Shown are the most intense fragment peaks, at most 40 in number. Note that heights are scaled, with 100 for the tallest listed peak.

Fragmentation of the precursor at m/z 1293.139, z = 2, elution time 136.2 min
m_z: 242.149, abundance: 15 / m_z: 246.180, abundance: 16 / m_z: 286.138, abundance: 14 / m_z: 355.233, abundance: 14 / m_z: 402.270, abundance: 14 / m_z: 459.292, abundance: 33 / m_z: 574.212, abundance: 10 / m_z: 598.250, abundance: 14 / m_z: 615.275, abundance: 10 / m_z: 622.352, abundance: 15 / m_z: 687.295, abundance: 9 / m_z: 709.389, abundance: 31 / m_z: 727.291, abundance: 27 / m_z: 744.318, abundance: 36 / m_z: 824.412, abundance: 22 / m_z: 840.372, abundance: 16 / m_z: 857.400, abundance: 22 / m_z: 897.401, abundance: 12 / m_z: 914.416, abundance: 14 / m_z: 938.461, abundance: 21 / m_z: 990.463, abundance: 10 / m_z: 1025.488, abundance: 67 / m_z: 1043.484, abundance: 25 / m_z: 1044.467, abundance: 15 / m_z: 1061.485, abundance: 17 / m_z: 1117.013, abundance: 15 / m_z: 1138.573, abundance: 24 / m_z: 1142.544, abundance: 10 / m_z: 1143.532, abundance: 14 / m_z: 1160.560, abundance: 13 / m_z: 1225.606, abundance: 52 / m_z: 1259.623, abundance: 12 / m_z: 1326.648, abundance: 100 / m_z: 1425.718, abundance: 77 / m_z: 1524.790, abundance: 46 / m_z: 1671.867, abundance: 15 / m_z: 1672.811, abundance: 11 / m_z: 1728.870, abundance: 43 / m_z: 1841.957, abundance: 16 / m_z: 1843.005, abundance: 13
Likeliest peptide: AVDASGNELGFVVTSLSNDSYGGVVK
ID confidence: 99%
Elemental formula: C112H177N29O41
Intensity explained: 90%
Cleavages seen: 18 of 25
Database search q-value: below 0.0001
Protein: Ion-translocating oxidoreductase complex subunit G (rnfG, A0ABV1DFJ5)
Protein positions: 90-115
Order not shown by the fragments: A1-D3, A4-N7, G23-V24, V25-K26
Fragment assignments: y2 (246.18) | y4 (402.27) | y5 (459.29) | y6 (622.35) | y7 (709.39) | y8 (824.41) | y9 (938.46) | y10 (1025.49) | y11 (1138.57) | y12 (1225.61) | y13 (1326.65) | y14 (1425.72) | y15 (1524.79) | y16 (1671.87) | y17 (1728.87) | y18 (1841.96) | b3 (286.14) | b7 (615.28) | b8 (744.32) | b9 (857.40) | b10 (914.42) | b11 (1061.49) | b12 (1160.56) | b13 (1259.62) | b7-NH3 (598.25) | b8-NH3 (727.29) | b9-NH3 (840.37) | b10-NH3 (897.40) | b11-H2O (1043.48) | b11-NH3 (1044.47) | b12-H2O (1142.54) | b12-NH3 (1143.53)

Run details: Experimental condition: material: cell lysate; treatment: vehicle (DMSO); time: 4 h. Proteolytic enzyme: trypsin. Run on Orbitrap Fusion.